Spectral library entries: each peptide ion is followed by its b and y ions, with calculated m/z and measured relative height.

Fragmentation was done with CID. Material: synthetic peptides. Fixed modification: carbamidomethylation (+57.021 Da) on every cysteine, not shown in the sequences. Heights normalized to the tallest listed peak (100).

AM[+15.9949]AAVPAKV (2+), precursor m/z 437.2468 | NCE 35
[
• 219.080/29 "b2"
• 246.181/5 "y2"
• 257.173/1 "y5 2+"
• 290.117/19 "b3"
• 292.692/1 "y6 2+"
• 317.218/2 "y3"
• 328.211/1 "y7 2+"
• 361.154/22 "b4"
• 378.707/9 "b8 2+"
• 401.728/12 "y8 2+"
• 414.271/100 "y4"
• 460.222/52 "b5"
• 513.340/24 "y5"
• 557.275/2 "b6"
• 584.377/28 "y6"
• 628.312/12 "b7"
• 655.414/77 "y7"
• 756.407/4 "b8"
• 802.449/1 "y8"
]

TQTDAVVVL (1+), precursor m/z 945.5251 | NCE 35
[
• 330.239/1 "y3"
• 331.161/1 "b3"
• 429.307/1 "y4"
• 446.188/5 "b4"
• 500.344/1 "y5"
• 517.225/3 "b5"
• 615.371/1 "y6"
• 616.294/26 "b6"
• 715.362/68 "b7"
• 716.419/4 "y7"
• 814.430/100 "b8"
• 844.477/1 "y8"
]

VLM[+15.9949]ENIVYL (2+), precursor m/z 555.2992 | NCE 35
[
• 213.160/2 "b2"
• 295.165/74 "y2"
• 360.195/1 "b3"
• 394.234/17 "y3"
• 507.318/14 "y4"
• 603.281/4 "b5"
• 621.361/1 "y5"
• 716.365/30 "b6"
• 750.403/1 "y6"
• 815.433/100 "b7"
• 897.439/1 "y7"
• 978.496/31 "b8"
]

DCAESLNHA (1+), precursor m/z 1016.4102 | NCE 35
[
• 341.157/10 "y3"
• 347.102/2 "b3"
• 454.241/5 "y4"
• 476.145/5 "b4"
• 541.273/24 "y5"
• 563.177/5 "b5"
• 670.315/8 "y6"
• 676.261/10 "b6"
• 741.353/10 "y7"
• 790.304/8 "b7"
• 901.383/62 "y8"
• 927.362/100 "b8"
]